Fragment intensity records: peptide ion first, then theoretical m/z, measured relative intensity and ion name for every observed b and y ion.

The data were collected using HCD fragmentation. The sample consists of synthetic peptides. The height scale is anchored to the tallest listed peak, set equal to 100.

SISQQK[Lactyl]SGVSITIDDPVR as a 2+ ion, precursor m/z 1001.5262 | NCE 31
175.119 : 22 y1;
201.123 : 32 b2;
274.187 : 1 y2;
288.155 : 12 b3;
371.240 : 79 y3;
416.214 : 9 b4;
486.267 : 25 y4;
494.259 : 1 b9(2+);
544.273 : 36 b5;
601.294 : 26 y5;
714.378 : 19 y6;
729.894 : 1 y13(2+);
744.389 : 13 b6;
793.923 : 6 y14(2+);
815.426 : 47 y7;
831.421 : 6 b7;
857.952 : 7 y15(2+);
888.442 : 2 b8;
901.468 : 6 y16(2+);
914.470 : 1 b17(2+);
928.510 : 21 y8;
958.010 : 1 y17(2+);
987.511 : 8 b9;
1015.542 : 100 y9;
1074.543 : 3 b10;
1114.610 : 13 y10;
1171.632 : 58 y11;
1187.627 : 1 b11;
1258.664 : 95 y12;
1458.780 : 41 y13;
1586.838 : 7 y14;
1801.929 : 1 y16

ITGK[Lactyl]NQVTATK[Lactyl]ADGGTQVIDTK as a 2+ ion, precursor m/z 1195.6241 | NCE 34
147.113 : 22 y1;
215.139 : 18 b2;
248.160 : 100 y2;
363.187 : 58 y3;
472.277 : 22 b4;
476.271 : 55 y4;
575.340 : 41 y5;
703.398 : 21 y6;
714.378 : 16 b6;
861.468 : 17 y8;
918.489 : 52 y9;
1033.516 : 36 y10;
1104.553 : 63 y11;
1304.669 : 18 y12;
1405.717 : 31 y13;
1476.754 : 20 y14;
1577.802 : 39 y15

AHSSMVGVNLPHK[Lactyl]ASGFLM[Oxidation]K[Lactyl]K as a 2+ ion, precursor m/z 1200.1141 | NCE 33
147.113 : 15 y1;
209.103 : 62 b2;
296.135 : 20 b3;
347.229 : 100 y2;
494.264 : 56 y3;
514.208 : 23 b5;
607.348 : 44 y4;
613.276 : 35 b6;
670.298 : 21 b7;
754.417 : 16 y5;
769.366 : 30 b8;
811.438 : 23 y6;
883.409 : 23 b9;
996.493 : 51 b10